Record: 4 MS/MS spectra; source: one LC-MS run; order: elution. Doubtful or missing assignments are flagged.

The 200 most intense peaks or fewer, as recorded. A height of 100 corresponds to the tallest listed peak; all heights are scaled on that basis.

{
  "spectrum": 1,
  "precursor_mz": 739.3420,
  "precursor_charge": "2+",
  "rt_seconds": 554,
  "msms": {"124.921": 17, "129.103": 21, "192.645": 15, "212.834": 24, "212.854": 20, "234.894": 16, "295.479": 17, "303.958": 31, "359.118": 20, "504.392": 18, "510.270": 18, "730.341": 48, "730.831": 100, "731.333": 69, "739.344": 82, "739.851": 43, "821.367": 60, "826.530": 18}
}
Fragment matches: 129.103 = y1-18, 359.118 = b3, 730.341 = precursor-18^2, 730.831 = precursor-17^2, 731.333 = precursor-17^2 isotope, 739.344 = precursor^2, 739.851 = precursor^2 isotope, 821.367 = y8
ID: QDDLGKGGNEESTK
Est. probability: 0.60

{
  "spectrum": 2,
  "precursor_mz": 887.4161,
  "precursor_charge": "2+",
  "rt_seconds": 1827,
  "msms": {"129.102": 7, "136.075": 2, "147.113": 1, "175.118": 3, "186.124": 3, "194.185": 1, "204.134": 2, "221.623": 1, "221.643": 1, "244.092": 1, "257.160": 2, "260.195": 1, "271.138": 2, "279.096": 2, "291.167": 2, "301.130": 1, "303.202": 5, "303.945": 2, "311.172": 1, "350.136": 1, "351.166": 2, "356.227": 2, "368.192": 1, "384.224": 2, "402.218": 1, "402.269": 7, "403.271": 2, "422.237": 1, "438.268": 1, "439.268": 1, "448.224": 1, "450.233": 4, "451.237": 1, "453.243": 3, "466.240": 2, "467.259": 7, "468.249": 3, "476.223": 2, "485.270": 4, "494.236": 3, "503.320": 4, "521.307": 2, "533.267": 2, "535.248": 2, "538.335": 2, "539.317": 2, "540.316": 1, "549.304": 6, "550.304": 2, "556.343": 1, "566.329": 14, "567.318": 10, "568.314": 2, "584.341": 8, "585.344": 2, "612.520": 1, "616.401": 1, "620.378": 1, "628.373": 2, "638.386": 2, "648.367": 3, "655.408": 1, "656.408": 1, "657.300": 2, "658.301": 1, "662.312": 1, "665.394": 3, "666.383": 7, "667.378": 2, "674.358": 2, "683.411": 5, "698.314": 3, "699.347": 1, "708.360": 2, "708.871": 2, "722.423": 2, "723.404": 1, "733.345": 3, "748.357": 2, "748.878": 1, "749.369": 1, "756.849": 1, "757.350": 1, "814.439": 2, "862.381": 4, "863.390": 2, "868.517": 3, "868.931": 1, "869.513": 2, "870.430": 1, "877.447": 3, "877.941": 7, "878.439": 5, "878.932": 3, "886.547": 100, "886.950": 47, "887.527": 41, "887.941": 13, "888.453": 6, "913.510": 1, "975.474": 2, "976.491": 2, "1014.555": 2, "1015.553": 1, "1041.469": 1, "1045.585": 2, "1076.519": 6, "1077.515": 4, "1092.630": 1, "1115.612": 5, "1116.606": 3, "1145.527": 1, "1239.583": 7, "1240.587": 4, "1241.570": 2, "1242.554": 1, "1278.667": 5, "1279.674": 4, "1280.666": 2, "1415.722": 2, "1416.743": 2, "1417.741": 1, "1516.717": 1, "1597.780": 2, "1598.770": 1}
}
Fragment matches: 129.102 = y1-18, 136.075 = imm(Y), 147.113 = y1, 186.124 = y2-18, 204.134 = y2, 279.096 = b2, 291.167 = y3, 350.136 = b3, 533.267 = y5, 535.248 = b5, 662.312 = y6, 698.314 = b6, 733.345 = y7, 862.381 = y8, 863.390 = y8 isotope, 975.474 = y9, 1076.519 = y10, 1077.515 = y10 isotope, 1239.583 = y11, 1240.587 = y11 isotope, 1241.570 = b11
ID: YDAGKYTIEAENQSGK
Est. probability: 0.99
Backbone bonds with an ion: 12 of 15; Taxon: Mus musculus; Residues whose order the peaks leave open: Y1-D2, G4-K5, N12-Q13

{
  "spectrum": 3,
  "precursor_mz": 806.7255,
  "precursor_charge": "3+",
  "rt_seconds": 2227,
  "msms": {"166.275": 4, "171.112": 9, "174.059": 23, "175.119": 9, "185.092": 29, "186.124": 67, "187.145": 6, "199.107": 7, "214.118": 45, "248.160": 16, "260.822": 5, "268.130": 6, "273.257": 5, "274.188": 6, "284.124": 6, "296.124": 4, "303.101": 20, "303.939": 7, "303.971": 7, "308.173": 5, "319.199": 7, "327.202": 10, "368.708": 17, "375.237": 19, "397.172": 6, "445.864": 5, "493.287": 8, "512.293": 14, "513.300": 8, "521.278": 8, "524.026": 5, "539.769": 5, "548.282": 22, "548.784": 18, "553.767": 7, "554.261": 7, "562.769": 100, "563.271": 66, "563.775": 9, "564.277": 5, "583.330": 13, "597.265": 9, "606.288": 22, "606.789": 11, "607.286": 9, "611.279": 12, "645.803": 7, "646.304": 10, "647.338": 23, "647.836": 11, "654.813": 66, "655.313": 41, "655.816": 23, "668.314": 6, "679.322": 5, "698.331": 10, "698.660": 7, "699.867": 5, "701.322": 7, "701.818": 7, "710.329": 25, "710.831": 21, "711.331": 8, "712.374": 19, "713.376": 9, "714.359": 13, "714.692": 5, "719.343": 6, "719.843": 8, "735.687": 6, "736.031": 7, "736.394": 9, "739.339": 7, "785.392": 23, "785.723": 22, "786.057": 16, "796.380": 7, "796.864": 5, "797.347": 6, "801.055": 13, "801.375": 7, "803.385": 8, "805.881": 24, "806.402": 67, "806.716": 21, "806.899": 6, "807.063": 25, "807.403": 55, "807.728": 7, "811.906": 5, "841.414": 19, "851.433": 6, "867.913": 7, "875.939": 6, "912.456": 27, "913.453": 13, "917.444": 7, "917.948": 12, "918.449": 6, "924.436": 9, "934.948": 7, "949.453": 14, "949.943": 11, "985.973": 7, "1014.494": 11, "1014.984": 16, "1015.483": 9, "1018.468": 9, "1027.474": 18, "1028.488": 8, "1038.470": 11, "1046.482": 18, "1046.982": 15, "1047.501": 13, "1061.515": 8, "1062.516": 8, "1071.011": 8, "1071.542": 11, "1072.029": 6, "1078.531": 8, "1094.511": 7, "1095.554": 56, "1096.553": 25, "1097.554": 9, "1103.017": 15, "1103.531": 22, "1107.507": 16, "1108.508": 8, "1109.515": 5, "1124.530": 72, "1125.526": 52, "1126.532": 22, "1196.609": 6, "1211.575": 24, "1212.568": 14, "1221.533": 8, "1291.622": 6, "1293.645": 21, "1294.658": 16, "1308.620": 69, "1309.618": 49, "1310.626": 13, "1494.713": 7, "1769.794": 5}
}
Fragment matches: 186.124 = a2, 214.118 = b2, 248.160 = y2, 308.173 = int LGH, 319.199 = y3, 327.202 = b3, 368.708 = y6^2, 493.287 = a5, 521.278 = b5, 539.769 = y9-17^2, 548.282 = y9^2, 548.784 = y9^2 isotope, 554.261 = b11-18^2, 647.338 = y11^2, 647.836 = y11^2 isotope, 668.314 = b6, 701.818 = b14-18^2, 714.359 = int PTPFDR, 735.687 = y20^3, 736.394 = y6, 785.392 = precursor-64^3, 785.723 = precursor-64^3 isotope, 786.057 = precursor-64^3 2nd isotope, 796.380 = b7, 801.055 = precursor-17^3, 803.385 = y15-17^2, 811.906 = y15^2, 851.433 = y7, 875.939 = y16^2, 917.444 = y17-64^2, 917.948 = y17-64^2 isotope, 918.449 = y17-64^2 2nd isotope, 924.436 = b8, 949.453 = y17^2, 1038.470 = b10, 1046.482 = y19^2, 1046.982 = y19^2 isotope, 1061.515 = b11-64, 1062.516 = b11-64 isotope, 1078.531 = y9-17, 1094.511 = y20-17^2, 1095.554 = y9, 1096.553 = y9 isotope, 1097.554 = y9 2nd isotope, 1103.017 = y20^2, 1107.507 = b11-18, 1108.508 = b11-18 isotope, 1109.515 = b11-18 2nd isotope, 1196.609 = y10, 1293.645 = y11, 1294.658 = y11 isotope, 1494.713 = y14
ID: NVLGHM[+15.9949]QQGGSPTPFDRNFATK
Est. probability: 0.99
Backbone bonds with an ion: 14 of 21; Taxon: Mus musculus; Residues whose order the peaks leave open: N1-V2, G4-H5, P14-F15, R17-F19, T21-K22

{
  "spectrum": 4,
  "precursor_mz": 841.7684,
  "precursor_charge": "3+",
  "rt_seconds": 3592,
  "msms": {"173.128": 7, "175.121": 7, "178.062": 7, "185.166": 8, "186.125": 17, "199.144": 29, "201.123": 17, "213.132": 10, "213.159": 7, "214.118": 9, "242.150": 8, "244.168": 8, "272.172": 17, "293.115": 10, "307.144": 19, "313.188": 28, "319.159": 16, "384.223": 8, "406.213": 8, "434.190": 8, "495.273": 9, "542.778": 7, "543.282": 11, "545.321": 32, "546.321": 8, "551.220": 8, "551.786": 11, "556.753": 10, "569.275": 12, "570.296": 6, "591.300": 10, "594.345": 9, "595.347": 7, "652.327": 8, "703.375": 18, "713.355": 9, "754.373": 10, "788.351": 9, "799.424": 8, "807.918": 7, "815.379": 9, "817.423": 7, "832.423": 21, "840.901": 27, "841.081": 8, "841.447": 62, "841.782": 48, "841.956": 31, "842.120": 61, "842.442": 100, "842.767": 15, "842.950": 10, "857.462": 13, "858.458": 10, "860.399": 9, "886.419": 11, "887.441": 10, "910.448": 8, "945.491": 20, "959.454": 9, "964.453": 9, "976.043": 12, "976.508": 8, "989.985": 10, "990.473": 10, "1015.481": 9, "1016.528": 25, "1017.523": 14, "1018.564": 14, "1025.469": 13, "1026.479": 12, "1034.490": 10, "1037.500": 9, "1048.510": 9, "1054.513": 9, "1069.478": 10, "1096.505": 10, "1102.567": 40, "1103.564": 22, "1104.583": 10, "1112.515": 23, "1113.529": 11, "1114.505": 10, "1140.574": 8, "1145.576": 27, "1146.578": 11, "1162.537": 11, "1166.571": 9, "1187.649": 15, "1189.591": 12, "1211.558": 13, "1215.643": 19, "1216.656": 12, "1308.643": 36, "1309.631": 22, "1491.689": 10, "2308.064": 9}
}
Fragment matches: 242.150 = int AAV, 319.159 = y3, 434.190 = y4, 542.778 = b12-18^2, 543.282 = b12-17^2, 545.321 = b5, 546.321 = b5 isotope, 551.786 = b12^2, 703.375 = y6, 754.373 = b15^2, 815.379 = y7-17, 832.423 = y7, 857.462 = b9, 858.458 = b9 isotope, 945.491 = y8, 989.985 = y19^2, 1016.528 = y9, 1017.523 = y9 isotope, 1102.567 = b12, 1103.564 = b12 isotope, 1145.576 = y10, 1146.578 = y10 isotope, 1187.649 = a13, 1215.643 = b13, 1216.656 = b13 isotope, 1308.643 = y11
ID: FRAAVPSGASTGIYEALELRDGDK
Est. probability: 0.90
Backbone bonds with an ion: 11 of 23; Residues whose order the peaks leave open: F1-V5, P6-A9, S10-G12, L19-R20, G22-K24

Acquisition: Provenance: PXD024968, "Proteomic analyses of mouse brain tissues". In terms of species, the sample is from Mus musculus. Proteolytic enzyme: trypsin. Acquisition details: instrument Q Exactive HF, fragmentation HCD.